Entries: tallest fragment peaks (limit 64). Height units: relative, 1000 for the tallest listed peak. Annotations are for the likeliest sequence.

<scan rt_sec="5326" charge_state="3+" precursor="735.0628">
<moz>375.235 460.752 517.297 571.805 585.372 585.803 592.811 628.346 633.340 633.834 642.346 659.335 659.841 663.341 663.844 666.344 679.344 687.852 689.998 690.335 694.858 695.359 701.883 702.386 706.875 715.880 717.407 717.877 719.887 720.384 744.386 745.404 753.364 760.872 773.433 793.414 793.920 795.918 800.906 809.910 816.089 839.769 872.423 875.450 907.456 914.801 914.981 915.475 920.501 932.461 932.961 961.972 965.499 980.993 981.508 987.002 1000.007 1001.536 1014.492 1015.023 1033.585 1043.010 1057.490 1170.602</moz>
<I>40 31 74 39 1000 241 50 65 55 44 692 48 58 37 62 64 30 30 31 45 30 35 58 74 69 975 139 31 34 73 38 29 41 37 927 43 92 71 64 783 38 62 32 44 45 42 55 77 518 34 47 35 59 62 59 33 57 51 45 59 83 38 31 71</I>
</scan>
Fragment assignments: y3 (375.235) | y5 (585.372) | y7 (773.433) | y8 (920.501) | y8++ (460.752) | y9 (1033.585) | y9++ (517.297) | b11 (1170.602) | b11++ (585.803) | b12++ (642.346) | b13++ (715.880) | b14++ (744.386) | b15++ (809.910) | b17++ (914.981) | b18++ (965.499) | b12-H2O++ (633.340) | b12-NH3++ (633.834) | b13-H2O++ (706.875) | b15-H2O++ (800.906) | b17++ iso1 (915.475)
Best hit: IEEGQKEVSGILFGMPLTVR [0.90]
Modifications: none; Elemental formula: C98H163N25O30S; Share of listed intensity explained: 73%; Backbone bonds with an ion: 7 of 19; Observed mass: 2202.167 Da

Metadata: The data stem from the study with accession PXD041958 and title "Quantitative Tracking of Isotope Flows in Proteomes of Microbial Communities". Chemoautotrophic acid mine drainage biofilms grown in laboratory bioreactors with (15NH4)2SO4 as nitrogen source; whole-cell protein extract digested and analysed by LC-MS/MS on an LTQ Orbitrap Velos with Orbitrap MS2. Proteins were cut into peptides with trypsin. Acquisition details: instrument LTQ Orbitrap Velos, fragmentation CID.